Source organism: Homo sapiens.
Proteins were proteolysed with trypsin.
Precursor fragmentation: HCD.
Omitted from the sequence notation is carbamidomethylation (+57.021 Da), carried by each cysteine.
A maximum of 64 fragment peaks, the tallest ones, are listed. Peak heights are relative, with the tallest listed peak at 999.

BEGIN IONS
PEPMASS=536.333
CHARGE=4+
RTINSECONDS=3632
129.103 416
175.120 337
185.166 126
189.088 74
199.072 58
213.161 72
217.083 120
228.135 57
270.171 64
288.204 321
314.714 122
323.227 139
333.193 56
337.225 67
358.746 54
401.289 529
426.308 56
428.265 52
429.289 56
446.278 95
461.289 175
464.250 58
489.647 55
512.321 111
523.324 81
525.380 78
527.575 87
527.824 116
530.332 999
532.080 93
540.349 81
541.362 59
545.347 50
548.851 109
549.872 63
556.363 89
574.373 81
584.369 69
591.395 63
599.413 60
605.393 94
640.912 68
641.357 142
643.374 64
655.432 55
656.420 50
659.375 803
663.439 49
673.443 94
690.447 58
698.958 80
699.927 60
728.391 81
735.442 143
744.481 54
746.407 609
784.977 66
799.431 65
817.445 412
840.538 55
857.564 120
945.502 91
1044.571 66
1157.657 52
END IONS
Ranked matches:
1) KGFKLVALKLVQASEELLR (confidence 0.99)
Molecular formula: C99H172N26O26
Monoisotopic mass: 2141.2936 Da
Explained intensity: 78%
Bond coverage: 16 of 18
Protein's organism: Homo sapiens
Neutral mass: 2141.303 Da
Order taken from the database: K1-F3
Identified fragments:
175.120: y(1)+
185.166: int(LV-CO)
189.088: int(SE-CO)
199.072: int(SE-H2O)
213.161: int(LV)
217.083: int(SE)
228.135: int(VQ)
288.204: y(2)+
333.193: b(3)+
337.225: b(6)++
401.289: y(3)+
426.308: int(ALKL)
429.289: b(8)++
446.278: int(GFKL)
461.289: b(4)+
464.250: y(8)-H2O++
512.321: y(4)-H2O+
530.332: y(4)+
532.080: prec-NH3++++
541.362: b(10)-NH3++
549.872: b(10)++
556.363: b(5)-H2O+
574.373: b(5)+
599.413: b(11)++
643.374: y(11)++
655.432: b(6)-H2O+
656.420: b(6)-NH3+
659.375: y(5)+
663.439: b(12)++
673.443: b(6)+
690.447: b(13)-NH3++
698.958: b(13)++
699.927: y(12)++
728.391: y(6)-H2O+
735.442: y(13)++
744.481: b(7)+
746.407: y(6)+
784.977: y(14)++
799.431: y(7)-H2O+
817.445: y(7)+
840.538: b(8)-NH3+
857.564: b(8)+
945.502: y(8)+
1044.571: y(9)+
1157.657: y(10)+